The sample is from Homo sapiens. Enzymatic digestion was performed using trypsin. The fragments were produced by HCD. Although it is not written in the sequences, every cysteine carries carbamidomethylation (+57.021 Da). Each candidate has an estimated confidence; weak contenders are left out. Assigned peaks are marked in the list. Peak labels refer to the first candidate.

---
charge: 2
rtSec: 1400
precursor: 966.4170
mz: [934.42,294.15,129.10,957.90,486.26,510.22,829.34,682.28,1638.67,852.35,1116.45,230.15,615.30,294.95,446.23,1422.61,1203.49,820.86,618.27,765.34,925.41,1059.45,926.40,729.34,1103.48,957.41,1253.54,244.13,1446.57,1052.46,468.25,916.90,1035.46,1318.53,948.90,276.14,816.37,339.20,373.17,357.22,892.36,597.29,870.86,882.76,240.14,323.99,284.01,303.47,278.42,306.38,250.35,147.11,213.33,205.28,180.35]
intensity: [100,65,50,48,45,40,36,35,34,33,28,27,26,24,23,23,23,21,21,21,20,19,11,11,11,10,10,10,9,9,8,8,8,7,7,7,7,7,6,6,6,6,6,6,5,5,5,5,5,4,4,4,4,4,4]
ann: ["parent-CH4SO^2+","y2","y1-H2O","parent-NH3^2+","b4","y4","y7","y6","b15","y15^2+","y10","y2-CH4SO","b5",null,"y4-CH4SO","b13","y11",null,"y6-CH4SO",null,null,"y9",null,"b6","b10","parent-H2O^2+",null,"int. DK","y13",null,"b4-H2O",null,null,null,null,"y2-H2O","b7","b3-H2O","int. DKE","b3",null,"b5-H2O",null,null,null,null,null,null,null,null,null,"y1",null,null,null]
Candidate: IDKEENSGTEFGDTDM(ox)K
Match confidence: 0.99
Chemical formula: C78H122N20O35S | Taxon: Homo sapiens